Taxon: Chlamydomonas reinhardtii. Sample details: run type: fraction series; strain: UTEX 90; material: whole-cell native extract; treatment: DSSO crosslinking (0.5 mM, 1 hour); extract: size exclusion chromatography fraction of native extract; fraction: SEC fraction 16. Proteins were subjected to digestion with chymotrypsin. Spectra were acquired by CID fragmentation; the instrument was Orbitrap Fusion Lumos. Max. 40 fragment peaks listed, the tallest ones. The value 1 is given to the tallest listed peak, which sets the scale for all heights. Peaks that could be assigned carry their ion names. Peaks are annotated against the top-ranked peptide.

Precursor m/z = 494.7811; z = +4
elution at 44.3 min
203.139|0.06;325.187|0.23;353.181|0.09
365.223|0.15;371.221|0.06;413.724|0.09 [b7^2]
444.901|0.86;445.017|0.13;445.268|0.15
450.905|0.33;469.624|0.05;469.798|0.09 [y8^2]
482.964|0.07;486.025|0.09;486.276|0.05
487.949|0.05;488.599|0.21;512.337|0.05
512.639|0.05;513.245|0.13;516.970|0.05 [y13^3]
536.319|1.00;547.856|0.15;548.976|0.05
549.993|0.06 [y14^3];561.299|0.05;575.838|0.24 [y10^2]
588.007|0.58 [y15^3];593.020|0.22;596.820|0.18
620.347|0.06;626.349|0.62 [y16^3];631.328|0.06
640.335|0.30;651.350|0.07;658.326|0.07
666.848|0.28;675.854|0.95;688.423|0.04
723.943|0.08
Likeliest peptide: VDNVRIEPDGQRPRVIL
Confidence in the match: 0.90
Molecular formula: C85H146N28O26
Mass error: -0.5 ppm
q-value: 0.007
Source protein: VPS10 domain-containing protein (CHLRE_16g662250v5, A0A2K3CTL8)
Taxon: Chlamydomonas reinhardtii
Neutral mass: 1975.095 Da
Stretches of unproven order: R5-E7, P8-D9, G10-L17